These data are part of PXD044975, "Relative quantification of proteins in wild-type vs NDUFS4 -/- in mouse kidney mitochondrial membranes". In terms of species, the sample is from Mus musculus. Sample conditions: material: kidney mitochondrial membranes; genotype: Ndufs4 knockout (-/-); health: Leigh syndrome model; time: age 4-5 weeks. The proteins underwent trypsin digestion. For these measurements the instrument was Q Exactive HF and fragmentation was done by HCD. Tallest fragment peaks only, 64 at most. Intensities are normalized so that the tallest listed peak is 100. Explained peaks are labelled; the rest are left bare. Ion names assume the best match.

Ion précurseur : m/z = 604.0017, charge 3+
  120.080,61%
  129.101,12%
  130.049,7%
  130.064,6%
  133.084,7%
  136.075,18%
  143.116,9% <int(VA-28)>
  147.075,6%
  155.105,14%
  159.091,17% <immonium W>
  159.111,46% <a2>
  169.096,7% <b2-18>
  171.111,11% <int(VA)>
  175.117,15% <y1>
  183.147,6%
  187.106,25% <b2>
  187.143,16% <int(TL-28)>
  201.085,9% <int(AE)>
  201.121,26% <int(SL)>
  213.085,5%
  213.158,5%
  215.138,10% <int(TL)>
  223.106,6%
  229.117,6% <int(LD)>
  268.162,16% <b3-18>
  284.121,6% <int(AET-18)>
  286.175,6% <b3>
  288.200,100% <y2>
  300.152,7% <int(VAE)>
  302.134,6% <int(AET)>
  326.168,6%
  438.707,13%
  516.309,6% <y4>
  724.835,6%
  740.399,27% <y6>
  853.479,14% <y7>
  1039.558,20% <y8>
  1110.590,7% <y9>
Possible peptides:
1. VSVAETLAWLHSLDIR (confident, 99%)
Precursor error: +2.6 ppm | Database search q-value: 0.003 | Protein match: Acyl-CoA dehydrogenase family member 11 (Acad11, Q80XL6) | Location: 145-160 | Organism: Mus musculus | Observed mass: 1808.983 Da | Specificity: one end was not made by the enzyme | Residues the ladder does not order: V1-S2, A4-L7, H11-S12, L13-D14